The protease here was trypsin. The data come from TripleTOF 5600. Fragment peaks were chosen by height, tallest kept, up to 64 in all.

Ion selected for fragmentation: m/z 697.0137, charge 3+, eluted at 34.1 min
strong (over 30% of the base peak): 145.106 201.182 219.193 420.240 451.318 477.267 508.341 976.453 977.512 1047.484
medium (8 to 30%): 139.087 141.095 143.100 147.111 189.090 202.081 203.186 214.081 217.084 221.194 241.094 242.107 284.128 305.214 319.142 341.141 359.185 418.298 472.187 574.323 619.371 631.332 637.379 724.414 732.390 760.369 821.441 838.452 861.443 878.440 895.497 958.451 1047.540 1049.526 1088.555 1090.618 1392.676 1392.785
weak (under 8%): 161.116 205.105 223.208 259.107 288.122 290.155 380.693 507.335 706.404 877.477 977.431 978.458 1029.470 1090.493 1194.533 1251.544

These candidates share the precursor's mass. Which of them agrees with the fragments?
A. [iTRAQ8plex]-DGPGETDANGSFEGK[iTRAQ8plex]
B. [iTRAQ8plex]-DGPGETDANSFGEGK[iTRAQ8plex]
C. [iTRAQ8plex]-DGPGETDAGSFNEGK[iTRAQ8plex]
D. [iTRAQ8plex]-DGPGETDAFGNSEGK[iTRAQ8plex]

D, that is, [iTRAQ8plex]-DGPGETDAFGNSEGK[iTRAQ8plex]. Totals of matched b and y ions: 10 for A, 10 for B, 10 for C and 12 for D.

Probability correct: 0.99
What each peak is: 508.341 = y2; 420.240 = b1; 477.267 = b2; 1047.484 = b8; 976.453 = b7; 451.318 = y1; 760.369 = b5; 305.214 = tag ion; 631.332 = b4; 637.379 = y3; 878.440 = y6-NH3; 217.084 = int(TD); 724.414 = y4; 319.142 = int(FGN); 619.371 = y3-H2O; 958.451 = b7-H2O; 838.452 = y5; 821.441 = y5-NH3; 202.081 = int(NS); 574.323 = b3; 706.404 = y4-H2O; 877.477 = y6-H2O; 1029.470 = b8-H2O